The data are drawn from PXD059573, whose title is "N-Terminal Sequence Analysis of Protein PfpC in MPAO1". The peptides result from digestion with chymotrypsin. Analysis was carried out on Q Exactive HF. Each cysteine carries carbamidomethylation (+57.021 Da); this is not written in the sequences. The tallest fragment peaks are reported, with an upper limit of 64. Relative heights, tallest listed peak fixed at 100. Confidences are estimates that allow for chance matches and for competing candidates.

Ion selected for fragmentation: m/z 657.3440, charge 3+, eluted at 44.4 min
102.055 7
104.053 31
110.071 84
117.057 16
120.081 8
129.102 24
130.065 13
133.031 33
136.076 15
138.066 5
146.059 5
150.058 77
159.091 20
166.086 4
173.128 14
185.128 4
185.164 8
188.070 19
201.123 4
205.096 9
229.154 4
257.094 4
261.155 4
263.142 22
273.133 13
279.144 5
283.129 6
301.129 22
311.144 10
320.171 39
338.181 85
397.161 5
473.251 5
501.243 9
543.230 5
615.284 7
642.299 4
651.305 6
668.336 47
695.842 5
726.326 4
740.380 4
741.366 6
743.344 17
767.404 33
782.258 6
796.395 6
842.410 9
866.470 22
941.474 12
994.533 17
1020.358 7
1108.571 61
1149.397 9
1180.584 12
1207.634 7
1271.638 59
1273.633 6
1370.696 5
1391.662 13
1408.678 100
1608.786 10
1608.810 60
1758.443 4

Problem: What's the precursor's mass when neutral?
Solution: First m/z − 1.00728, then × 3: 1969.010 Da.

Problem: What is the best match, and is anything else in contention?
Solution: SIHYNQVVPRADLDVIM
Estimated probability: 0.99

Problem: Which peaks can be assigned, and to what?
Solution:
imm. M	104.053
imm. H	110.071
imm. Y	136.076
y1	150.058
a2	173.128
b2	201.123
y2	263.142
int HY-CO	273.133
int HY	301.129
b3-H2O	320.171
b3	338.181
a4	473.251
b4	501.243
int HYNQ	543.230
b5	615.284
int PRADLD	668.336
b6-NH3	726.326
b6	743.344
b14-NH3^2+	796.395
b7	842.410
b8	941.474
b14	1608.810

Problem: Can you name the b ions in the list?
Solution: b2, b3, b4, b5, b6, b7, b8 and b14.

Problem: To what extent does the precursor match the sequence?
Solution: We calculate m/z 657.3437, so the error is +0.5 ppm.

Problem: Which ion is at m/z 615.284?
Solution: m/z 615.284, ion b5, the first 5 residues (SIHYN), charge 1+.

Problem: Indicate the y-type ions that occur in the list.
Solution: y1 and y2.